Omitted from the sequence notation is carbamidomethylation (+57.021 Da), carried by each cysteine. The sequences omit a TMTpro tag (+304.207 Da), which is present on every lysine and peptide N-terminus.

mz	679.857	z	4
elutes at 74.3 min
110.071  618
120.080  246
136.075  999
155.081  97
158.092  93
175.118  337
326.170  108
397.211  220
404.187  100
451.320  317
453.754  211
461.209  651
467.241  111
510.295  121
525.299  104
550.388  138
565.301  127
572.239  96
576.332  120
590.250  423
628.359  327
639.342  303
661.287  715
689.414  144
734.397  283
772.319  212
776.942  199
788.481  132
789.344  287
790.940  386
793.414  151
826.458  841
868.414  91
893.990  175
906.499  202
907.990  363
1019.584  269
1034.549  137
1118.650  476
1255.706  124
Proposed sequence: GYNPGLLVHPDLAYLQAEGGGDR
Confidence: high
Modifications: only the fixed ones
Molecular formula: C115[13C]7H187N31[15N]2O37
Monoisotopic mass: 2715.3941 Da
Backbone bonds with an ion: 17 of 22
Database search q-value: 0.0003
Organism: Homo sapiens
Observed mass: 2715.399 Da
Order not fixed by the main ion series: G1-Y2, P4-G5, P10-D11, G20-D22
Fragment assignments:
* 110.071 = immonium H
* 136.075 = immonium Y
* 155.081 = internal-PG
* 158.092 = y1-NH3
* 175.118 = y1
* 326.170 = internal-PDL
* 404.187 = y4
* 461.209 = y5
* 525.299 = b2
* 572.239 = y6-H2O
* 590.250 = y6
* 628.359 = b9^2
* 639.342 = b3
* 661.287 = y7
* 734.397 = b11^2
* 772.319 = y8-NH3
* 789.344 = y8
* 790.940 = b12^2
* 793.414 = b5
* 826.458 = b13^2
* 906.499 = b6
* 907.990 = b14^2
* 1019.584 = b7
* 1118.650 = b8
* 1255.706 = b9

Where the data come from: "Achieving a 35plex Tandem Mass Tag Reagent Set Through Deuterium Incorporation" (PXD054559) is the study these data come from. The sample was obtained from Homo sapiens. Recorded for this sample: material: cells. The proteins underwent trypsin digestion. Fragmentation method: HCD.